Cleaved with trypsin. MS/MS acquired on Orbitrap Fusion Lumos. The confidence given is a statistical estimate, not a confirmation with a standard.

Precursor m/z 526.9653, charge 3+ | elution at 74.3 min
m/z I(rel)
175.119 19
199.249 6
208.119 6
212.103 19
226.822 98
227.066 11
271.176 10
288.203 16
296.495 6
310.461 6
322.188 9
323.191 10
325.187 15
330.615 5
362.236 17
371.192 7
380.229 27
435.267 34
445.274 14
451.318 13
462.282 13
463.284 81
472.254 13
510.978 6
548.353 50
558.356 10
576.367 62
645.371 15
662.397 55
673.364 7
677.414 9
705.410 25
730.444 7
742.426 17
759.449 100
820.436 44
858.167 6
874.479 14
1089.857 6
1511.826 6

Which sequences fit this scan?
(tmtpro)-GTLEDPNLFIR
Probability correct: 99%

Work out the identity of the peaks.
{"175.119": "y1", "212.103": "int(PN)", "271.176": "y2-NH3", "288.203": "y2", "323.191": "y5-NH3++", "325.187": "int(PNL)", "362.236": "b1", "380.229": "y6++", "435.267": "y3", "445.274": "b2-H2O", "463.284": "b2", "472.254": "int(PNLF)", "548.353": "y4", "558.356": "b3-H2O", "576.367": "b3", "645.371": "y5-NH3", "662.397": "y5", "677.414": "a4", "705.410": "b4", "742.426": "y6-NH3", "759.449": "y6", "820.436": "b5", "874.479": "y7"}

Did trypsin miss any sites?
Zero missed sites.

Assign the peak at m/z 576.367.
m/z: 576.367 | Ion: b3 | Description: the first 3 residues (GTL), charge 1+

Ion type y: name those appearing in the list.
y1, y2, y3, y4, y5, y6 and y7.